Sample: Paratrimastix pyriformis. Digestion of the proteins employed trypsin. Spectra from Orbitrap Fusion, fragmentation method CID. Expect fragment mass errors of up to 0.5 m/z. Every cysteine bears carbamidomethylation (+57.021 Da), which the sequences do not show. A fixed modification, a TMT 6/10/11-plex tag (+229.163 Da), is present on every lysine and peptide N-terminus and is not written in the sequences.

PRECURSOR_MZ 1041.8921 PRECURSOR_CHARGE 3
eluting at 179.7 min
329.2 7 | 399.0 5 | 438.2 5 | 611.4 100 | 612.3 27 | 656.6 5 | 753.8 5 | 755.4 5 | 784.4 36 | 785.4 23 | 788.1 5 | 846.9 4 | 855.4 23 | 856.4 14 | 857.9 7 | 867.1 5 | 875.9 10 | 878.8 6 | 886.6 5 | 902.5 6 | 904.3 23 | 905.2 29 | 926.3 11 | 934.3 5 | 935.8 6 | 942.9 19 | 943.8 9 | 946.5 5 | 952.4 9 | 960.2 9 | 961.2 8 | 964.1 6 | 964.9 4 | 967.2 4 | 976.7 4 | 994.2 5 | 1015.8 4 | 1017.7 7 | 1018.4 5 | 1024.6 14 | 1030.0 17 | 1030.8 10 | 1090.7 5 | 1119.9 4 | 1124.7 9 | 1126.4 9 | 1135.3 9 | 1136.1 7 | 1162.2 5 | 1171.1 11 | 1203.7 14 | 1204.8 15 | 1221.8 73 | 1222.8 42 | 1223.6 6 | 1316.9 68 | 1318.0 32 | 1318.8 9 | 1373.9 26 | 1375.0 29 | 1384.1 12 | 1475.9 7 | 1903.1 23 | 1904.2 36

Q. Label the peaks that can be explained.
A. 784.4 [y7], 855.4 [y8 +A], 1124.7 [y11 +PTA], 1221.8 [y12 +P], 611.4 [y12++], 875.9 [y17++], 329.2 [b1 +V], 656.6 [b4 +LVD], 755.4 [b5 +V], 902.5 [b6 +F], 1017.7 [b7 +D], 1203.7 [b8 +W], 1316.9 [b9 +L], 1373.9 [b10 +G], 1903.1 [b15], 1135.3 [b19++], 1171.1 [b20++ +A], 1204.8 [y12-NH3], 867.1 [y17-H2O++], 1090.7 [b18-H2O++], 1126.4 [b19-H2O++], 952.4 [b15++ or y19-H2O++], 785.4 [y7 13C], 856.4 [y8 13C], 1222.8 [y12 13C], 1318.0 [b9 13C]

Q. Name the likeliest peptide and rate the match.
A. VLVDVFDWLGPDESTPPTAAPTQVALR (confidence 0.99)

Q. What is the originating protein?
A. Cell division cycle protein 123 (PAPYR_4889, A0ABQ8UIP7), residues 156 to 182.

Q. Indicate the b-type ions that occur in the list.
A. b1, b4, b5, b6, b7, b8, b9, b10, b15, b19 and b20.

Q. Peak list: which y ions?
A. y7, y8, y11, y12 and y17.

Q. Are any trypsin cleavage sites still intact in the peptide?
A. Zero missed sites.